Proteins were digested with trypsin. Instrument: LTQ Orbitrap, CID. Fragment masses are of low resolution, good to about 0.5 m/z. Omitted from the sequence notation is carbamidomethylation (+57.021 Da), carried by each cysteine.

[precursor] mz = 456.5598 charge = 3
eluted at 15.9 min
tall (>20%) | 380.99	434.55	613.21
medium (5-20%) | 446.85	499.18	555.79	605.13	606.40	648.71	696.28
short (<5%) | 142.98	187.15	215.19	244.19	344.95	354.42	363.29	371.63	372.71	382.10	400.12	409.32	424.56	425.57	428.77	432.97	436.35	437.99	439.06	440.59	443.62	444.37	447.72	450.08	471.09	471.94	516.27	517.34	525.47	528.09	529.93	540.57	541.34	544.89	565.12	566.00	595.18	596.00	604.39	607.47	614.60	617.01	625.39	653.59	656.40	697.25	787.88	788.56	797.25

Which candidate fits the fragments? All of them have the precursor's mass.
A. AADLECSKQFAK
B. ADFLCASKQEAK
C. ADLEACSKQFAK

Best fit: A
Count of matched b and y ions: 9 for A, 6 for B and 6 for C.

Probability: 0.99
Annotated peaks:
142.98: b2
409.32: y10 3+
434.55: y7 2+
499.18: y8 2+
555.79: y9 2+
605.13: y10-NH3 2+
613.21: y10 2+
648.71: y11 2+